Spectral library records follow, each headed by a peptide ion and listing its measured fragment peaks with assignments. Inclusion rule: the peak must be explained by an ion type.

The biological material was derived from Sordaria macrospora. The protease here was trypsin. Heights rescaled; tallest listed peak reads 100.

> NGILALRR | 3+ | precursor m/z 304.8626
<pre>
86.097;65 "L/I immonium",
87.056;22 "a(1)",
112.087;8 "R-NH3 immonium",
143.117;11 "int(GI-CO)",
144.077;2 "a(2)",
155.045;18 "b(2)-NH3",
157.134;6 "int(LA-CO)",
171.112;5 "int(GI)",
172.072;7 "b(2)",
175.119;22 "y(1)",
185.128;5 "int(LA)",
222.656;8 "y(3)++",
371.258;4 "y(6)++",
399.767;11 "y(7)++",
427.278;7 "y(3)-NH3",
444.303;2 "y(3)",
498.313;11 "y(4)-NH3",
515.340;53 "y(4)",
611.400;4 "y(5)-NH3",
628.423;100 "y(5)"
</pre>
Certainty: 99%

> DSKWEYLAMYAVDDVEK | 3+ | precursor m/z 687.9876
<pre>
147.112;10 "y(1)",
159.091;6 "W immonium",
171.112;4 "int(AV)",
175.089;2 "int(AM-CO)",
187.108;3 "int(VD-CO)",
203.086;2 "int(AM)",
207.113;9 "int(YA-CO)",
215.102;2 "int(VD)",
229.118;1 "int(VE)",
235.106;7 "int(YA)",
258.146;11 "y(2)-H2O",
267.116;16 "int(MY-CO)",
276.155;16 "y(2)",
286.139;1 "int(AVD)",
295.110;2 "int(MY)",
313.149;2 "b(3)-H2O",
316.129;2 "int(WE)",
330.129;14 "int(VDD)",
348.189;2 "int(YLA)",
366.148;8 "int(AMY)",
375.223;13 "y(3)",
459.169;2 "int(DDVE)",
469.726;2 "y(8)++",
472.241;2 "y(4)-H2O",
479.193;5 "int(WEY)",
488.227;1 "b(8)-H2O++",
490.249;22 "y(4)",
605.278;34 "y(5)",
646.282;14 "b(5)",
704.346;74 "y(6)",
775.385;100 "y(7)",
781.351;2 "a(6)",
809.346;34 "b(6)",
904.415;7 "b(7)-H2O",
922.428;30 "b(7)",
938.444;81 "y(8)",
975.451;9 "b(8)-H2O",
993.469;44 "b(8)",
1069.488;19 "y(9)",
1124.511;23 "b(9)",
1140.512;10 "y(10)",
1141.525;11 "y(10) iso1"
</pre>
Certainty: 99%

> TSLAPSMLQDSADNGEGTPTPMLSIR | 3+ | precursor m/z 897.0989
<pre>
189.086;4 "b(2)",
199.107;4 "int(TP)",
201.124;1 "int(SL)",
229.101;1 "int(PM)",
244.093;1 "int(QD)",
284.161;19 "b(3)-H2O",
288.204;1 "y(2)",
298.122;2 "int(PSM-H2O)",
302.171;13 "b(3)",
316.133;3 "int(PSM)",
345.215;2 "a(4)",
355.197;2 "b(4)-H2O",
373.208;9 "b(4)",
375.235;6 "y(3)",
429.216;3 "int(PSML)",
488.319;4 "y(4)",
557.274;4 "int(PSMLQ)",
619.361;2 "y(5)",
670.322;2 "b(7)-H2O",
688.335;2 "b(7)",
716.412;43 "y(6)",
783.405;2 "b(8)-H2O",
817.457;6 "y(7)",
914.513;100 "y(8)",
1015.566;5 "y(9)",
1054.572;5 "y(10)-H2O",
1072.582;26 "y(10)",
1240.637;1 "y(12)-H2O",
1354.680;2 "y(13)-H2O",
1372.687;1 "y(13)",
1373.680;1 "y(13) iso1",
1743.792;2 "y(17)-NH3",
2299.063;4 "y(22)-H2O",
2317.073;2 "y(22)"
</pre>
Certainty: 99%

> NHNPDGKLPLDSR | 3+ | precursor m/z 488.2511
<pre>
110.072;16 "H immonium",
175.119;8 "y(1)",
186.124;11 "int(GK)",
235.082;16 "b(2)-NH3",
252.109;42 "b(2)",
262.151;58 "y(2)",
294.160;32 "y(5)++",
299.208;2 "int(GKL)",
326.171;4 "int(PLD)",
348.140;4 "b(3)-H2O",
349.125;8 "b(3)-NH3",
366.151;15 "b(3)",
373.175;3 "b(7)-H2O++",
377.177;9 "y(3)",
398.202;5 "int(PDGK)",
429.715;3 "b(8)-H2O++",
482.573;5 "prec-NH3+++",
490.263;11 "y(4)",
511.284;6 "int(PDGKL)",
549.298;3 "y(10)++",
570.284;3 "y(5)-NH3",
578.234;6 "b(5)",
587.313;100 "y(5)",
635.255;6 "b(6)",
700.399;13 "y(6)",
858.421;3 "b(8)-H2O",
885.510;3 "y(8)"
</pre>
Certainty: 99%